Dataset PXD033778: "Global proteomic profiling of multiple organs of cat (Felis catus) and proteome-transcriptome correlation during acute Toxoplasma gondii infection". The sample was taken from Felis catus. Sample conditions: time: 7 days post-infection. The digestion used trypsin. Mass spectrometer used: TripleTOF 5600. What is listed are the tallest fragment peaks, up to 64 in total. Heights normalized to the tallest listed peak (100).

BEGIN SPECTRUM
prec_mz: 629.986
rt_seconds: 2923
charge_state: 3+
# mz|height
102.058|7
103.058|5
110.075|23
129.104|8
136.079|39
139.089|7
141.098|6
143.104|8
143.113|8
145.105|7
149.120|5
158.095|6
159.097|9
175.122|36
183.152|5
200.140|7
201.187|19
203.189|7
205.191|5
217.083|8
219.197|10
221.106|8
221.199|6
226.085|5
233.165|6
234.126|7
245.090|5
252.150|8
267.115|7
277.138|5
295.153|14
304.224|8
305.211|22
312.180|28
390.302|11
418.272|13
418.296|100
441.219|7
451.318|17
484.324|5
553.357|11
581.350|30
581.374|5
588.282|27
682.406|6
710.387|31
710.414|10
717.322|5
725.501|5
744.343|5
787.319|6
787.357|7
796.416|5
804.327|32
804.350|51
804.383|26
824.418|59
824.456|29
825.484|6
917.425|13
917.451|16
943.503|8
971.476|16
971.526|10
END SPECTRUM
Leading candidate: [+304.2054]-LYENFISEFEHR
Confidence: 0.99
PTMs: an iTRAQ 8-plex tag on the N-terminus | Theoretical neutral mass: 1886.9470 Da | Backbone bonds with an ion: 11 of 11 | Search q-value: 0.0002 | Protein match: 26S proteasome non-ATPase regulatory subunit 13 (PSMD13, A0ABI7W4U7) | Measured neutral mass: 1886.936 Da
Marked peaks: 175.122 (y1 +R), 312.180 (y2 +H), 441.219 (y3 +E), 588.282 (y4 +F), 717.322 (y5 +E), 804.350 (y6 +S), 917.451 (y7 +I), 418.296 (b1 +[+304.2054]-L), 581.350 (b2 +Y), 710.414 (b3 +E), 824.456 (b4 +N), 971.526 (b5 +F), 158.095 (y1-NH3), 295.153 (y2-NH3), 390.302 (a1), 553.357 (a2), 682.406 (a3), 217.083 (int. SE), 305.211 (intact tag)